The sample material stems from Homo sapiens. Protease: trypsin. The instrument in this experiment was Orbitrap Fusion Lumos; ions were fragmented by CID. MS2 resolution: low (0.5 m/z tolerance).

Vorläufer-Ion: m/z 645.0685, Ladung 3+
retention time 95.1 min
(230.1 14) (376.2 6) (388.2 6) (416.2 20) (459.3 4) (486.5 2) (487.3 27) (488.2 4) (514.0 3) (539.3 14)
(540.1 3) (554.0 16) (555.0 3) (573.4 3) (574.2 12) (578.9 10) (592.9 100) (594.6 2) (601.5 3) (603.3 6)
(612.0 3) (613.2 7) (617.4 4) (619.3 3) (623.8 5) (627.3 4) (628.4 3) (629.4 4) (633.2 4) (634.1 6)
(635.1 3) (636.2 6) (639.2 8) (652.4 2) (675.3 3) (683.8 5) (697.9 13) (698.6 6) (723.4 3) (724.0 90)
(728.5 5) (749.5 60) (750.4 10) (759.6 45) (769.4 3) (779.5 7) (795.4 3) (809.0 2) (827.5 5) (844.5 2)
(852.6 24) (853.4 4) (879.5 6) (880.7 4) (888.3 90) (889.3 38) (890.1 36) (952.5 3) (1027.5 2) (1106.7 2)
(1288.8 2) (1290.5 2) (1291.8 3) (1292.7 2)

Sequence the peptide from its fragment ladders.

Neutral precursor mass: 1932.184 Da, from m/z 645.0685 at charge 3+.

y ladder as read from the C-terminus, with water plus a proton (19.018) as the base:
y1 376.2: +357.2 = K(+229.16)
y2 539.3: +163.1 = Y
y3 652.4: +113.1 = L/I
y4 749.5: +97.1 = P
y5 1106.7: +357.2 = K(+229.16)
Spacing between the final y ion and MH+: 826.5 = a gap (residues unknown)

We read the b series from the N-terminus, starting from a proton (1.007):
b1 416.2: +415.2 = W with the terminal +229.16
b2 487.3: +71.1 = A
b? 728.5: +241.2 = a gap that may be L/I + Q (this step gives no order)
b? 827.5: +99.0 = V

These steps get as far as [+229.1629]-WA<gap 241.2>VK[+229.1629]PLYK[+229.1629], leaving the gaps open. L is written for L/I.

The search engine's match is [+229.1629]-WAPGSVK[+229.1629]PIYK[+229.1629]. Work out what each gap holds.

The gap of 241.2 is PGS, calculated 241.106.
Total: 1932.181 Da calculated, 1932.184 Da from the precursor.

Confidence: confident, 99%
Annotation: 376.2 = y1, 388.2 = a1, 416.2 = b1, 459.3 = a2, 487.3 = b2, 488.2 = b2 isotope, 539.3 = y2, 540.1 = y2 isotope, 554.0 = y5 2+, 592.9 = b7 2+, 603.3 = y6 2+, 639.2 = parent-H2O 3+, 652.4 = y3, 675.3 = y8 2+, 697.9 = b9 2+, 724.0 = y9 2+, 728.5 = b5, 749.5 = y4, 750.4 = y4 isotope, 759.6 = y10 2+, 779.5 = b10 2+, 827.5 = b6, 1106.7 = y5